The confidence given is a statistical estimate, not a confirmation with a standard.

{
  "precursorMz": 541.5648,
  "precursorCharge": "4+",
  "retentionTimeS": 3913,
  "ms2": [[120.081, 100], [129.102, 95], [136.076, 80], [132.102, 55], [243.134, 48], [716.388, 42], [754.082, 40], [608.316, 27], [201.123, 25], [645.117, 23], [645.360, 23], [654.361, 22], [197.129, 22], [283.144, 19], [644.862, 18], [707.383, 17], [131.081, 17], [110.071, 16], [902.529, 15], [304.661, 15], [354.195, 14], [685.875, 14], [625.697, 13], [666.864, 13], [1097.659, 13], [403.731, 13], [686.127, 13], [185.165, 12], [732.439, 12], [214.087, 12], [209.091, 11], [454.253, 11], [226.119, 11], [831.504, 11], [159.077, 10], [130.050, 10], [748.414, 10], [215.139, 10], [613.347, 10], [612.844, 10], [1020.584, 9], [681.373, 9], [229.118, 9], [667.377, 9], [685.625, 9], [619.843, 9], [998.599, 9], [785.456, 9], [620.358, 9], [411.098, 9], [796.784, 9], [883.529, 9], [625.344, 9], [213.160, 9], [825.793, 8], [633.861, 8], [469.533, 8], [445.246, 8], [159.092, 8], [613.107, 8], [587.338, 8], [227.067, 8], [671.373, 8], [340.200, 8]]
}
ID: NKLDHVVTIIKGKVEEVEL
P(correct): 90%
Modifications: none | Error: -0.5 ppm | Intensity explained: 23% | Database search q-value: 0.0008 | Neutral mass: 2162.230 Da
Peaks accounted for: 132.102 is y1 | 608.316 is b5 | 304.661 is b5 2+ | 707.383 is b6 | 354.195 is b6 2+ | 403.731 is b7 2+ | 454.253 is b8 2+ | 1020.584 is b9 | 902.529 is b16 2+ | 243.134 is y2-H2O | 620.358 is y11-NH3 2+ | 226.119 is b2-NH3 | 445.246 is b8-H2O 2+ | 110.071 is imm H

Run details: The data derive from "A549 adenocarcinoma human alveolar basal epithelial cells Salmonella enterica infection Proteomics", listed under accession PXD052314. Organisms in this study: Escherichia coli and Homo sapiens. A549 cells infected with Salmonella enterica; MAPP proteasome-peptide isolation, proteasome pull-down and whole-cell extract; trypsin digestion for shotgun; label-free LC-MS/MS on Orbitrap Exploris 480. Recorded for this sample: strain: A549; material: cells. Note that the peptides were measured with no protease digestion. Spectra were recorded on Orbitrap Exploris 480 using HCD fragmentation.